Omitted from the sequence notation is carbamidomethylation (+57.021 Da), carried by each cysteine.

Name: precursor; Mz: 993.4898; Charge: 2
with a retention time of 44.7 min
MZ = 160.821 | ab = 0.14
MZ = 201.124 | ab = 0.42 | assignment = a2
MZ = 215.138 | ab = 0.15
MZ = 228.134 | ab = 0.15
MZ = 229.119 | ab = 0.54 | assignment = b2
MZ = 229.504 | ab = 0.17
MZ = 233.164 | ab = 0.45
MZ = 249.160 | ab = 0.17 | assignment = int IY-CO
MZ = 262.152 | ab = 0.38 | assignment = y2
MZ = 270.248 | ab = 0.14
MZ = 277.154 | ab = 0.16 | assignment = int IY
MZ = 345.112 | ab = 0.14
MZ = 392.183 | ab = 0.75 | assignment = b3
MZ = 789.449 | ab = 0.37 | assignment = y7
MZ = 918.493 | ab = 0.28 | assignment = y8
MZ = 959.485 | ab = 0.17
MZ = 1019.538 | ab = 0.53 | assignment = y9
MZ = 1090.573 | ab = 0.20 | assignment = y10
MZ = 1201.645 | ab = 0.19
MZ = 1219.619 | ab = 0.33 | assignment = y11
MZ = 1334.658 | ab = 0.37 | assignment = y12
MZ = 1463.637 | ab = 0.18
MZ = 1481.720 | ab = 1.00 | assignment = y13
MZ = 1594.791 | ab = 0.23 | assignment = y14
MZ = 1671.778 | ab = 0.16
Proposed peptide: DIYIFDEATESLDLVSR
Confidence in the match: 0.99
Chemical formula: C88H136N20O32 | Calculated mass: 1984.9630 Da | Intensity explained: 74% | Bond coverage: 10 of 16 | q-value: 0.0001 | Measured neutral mass: 1984.965 Da | Residues the ladder does not order: D1-I2, S11-V15, S16-R17

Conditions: Sample conditions: organism: Plasmodium falciparum; strain: NF54; extract: streptavidin pull-down of biotinylated proteins; method: nanoLC-MS/MS Orbitrap Exploris 480 DDA positive mode. Proteins were subjected to digestion with trypsin. Fragmentation used: HCD.